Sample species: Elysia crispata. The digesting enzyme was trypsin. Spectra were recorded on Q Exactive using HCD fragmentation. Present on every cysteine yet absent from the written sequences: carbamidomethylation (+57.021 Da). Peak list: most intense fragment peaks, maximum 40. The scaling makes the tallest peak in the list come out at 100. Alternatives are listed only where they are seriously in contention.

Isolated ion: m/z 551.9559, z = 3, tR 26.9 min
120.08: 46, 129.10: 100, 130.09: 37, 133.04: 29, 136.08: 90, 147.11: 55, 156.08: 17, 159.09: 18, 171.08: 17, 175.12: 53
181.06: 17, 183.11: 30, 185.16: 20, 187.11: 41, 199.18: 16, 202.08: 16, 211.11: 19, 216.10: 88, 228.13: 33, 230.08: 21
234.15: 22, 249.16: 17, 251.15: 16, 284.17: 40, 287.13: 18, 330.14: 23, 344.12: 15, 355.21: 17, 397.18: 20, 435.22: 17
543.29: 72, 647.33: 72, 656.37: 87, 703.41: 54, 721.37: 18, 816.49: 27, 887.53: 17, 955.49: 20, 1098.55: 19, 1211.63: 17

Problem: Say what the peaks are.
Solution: 147.11 = y1 +K, 284.17 = y2 +H, 355.21 = y3 +A, 543.29 = y5 +ST, 656.37 = y6 +L, 1098.55 = y10, 1211.63 = y11 +I, 228.13 = b2 +IN, 129.10 = y1-H2O, 130.09 = y1-NH3, 211.11 = b2-NH3, 330.14 = internal NSQ, 344.12 = internal NDN, 397.18 = internal STAH

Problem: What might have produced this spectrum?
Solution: INSQINDNVLSTAHK
Conf.: 99%
Runners-up: -